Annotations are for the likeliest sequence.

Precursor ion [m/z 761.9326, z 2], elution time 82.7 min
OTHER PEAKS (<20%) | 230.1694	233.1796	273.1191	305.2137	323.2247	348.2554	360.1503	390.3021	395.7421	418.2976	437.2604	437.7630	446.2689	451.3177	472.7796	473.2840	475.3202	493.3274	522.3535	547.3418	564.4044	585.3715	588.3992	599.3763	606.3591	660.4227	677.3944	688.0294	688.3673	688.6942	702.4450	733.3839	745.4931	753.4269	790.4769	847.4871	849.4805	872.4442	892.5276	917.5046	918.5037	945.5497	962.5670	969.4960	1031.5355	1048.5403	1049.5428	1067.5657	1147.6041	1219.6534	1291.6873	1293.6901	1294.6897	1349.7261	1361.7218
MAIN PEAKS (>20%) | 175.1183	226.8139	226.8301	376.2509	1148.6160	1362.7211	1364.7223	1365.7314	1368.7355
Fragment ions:
* 175.1183 = y1 +R
* 733.3839 = y7
* 917.5046 = y9 +AL
* 1048.5403 = y10 +M
* 1147.6041 = y11 +V
* 376.2509 = b1 +[TMTpro]-A
* 475.3202 = b2 +V
* 606.3591 = b3 +M
* 677.3944 = b4 +A
* 790.4769 = b5 +L
* 962.5670 = b7 +TA
* 273.1191 = y2-NH3
* 360.1503 = y3-NH3
* 348.2554 = a1
* 753.4269 = precursor-NH3++
* 305.2137 = tag ion
Candidates:
1) [TMTpro]-AVMALTALASDR, 99%
Modified residues: a TMTpro tag on the N-terminus; Calculated mass: 1521.8510 Da; Matched intensity: 19%; Bond coverage: 7 of 11; Residues the ladder does not order: T6-A7, L8-D11

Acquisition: Cleavage enzyme: trypsin. The instrument used was Orbitrap Fusion Lumos.